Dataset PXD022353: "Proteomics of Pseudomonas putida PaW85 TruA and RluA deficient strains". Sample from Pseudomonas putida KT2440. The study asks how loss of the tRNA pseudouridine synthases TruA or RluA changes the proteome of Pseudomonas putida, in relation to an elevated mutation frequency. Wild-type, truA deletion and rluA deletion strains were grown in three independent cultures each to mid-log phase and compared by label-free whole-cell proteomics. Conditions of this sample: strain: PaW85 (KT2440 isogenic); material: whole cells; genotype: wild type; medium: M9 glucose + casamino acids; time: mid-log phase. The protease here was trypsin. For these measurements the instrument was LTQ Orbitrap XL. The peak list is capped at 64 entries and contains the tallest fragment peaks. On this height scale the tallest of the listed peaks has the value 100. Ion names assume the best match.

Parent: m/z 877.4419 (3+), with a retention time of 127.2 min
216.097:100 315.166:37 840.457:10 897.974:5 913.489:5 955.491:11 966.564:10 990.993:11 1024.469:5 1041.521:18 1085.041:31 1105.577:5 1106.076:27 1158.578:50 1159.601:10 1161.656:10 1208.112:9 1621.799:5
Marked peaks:
y15^2	840.46
y16^2	897.97
y17^2	955.49
y18^2	990.99
y19^2	1041.52
y20^2	1085.04
y21^2	1158.58
y22^2	1208.11
b2	216.10
b3	315.17
Peptide call: SQVFSTADDNQSAVTIHVLQGERK (0.90)
PTMs: none; Elemental formula: C111H180N34O40; Calculated mass: 2629.3096 Da; Error: -2.2 ppm; Share of listed intensity explained: 79%; Protein: Chaperone protein DnaK (dnaK, Q88DU2); Protein positions: 423-446; Order taken from the database: S1-Q2, N10-K24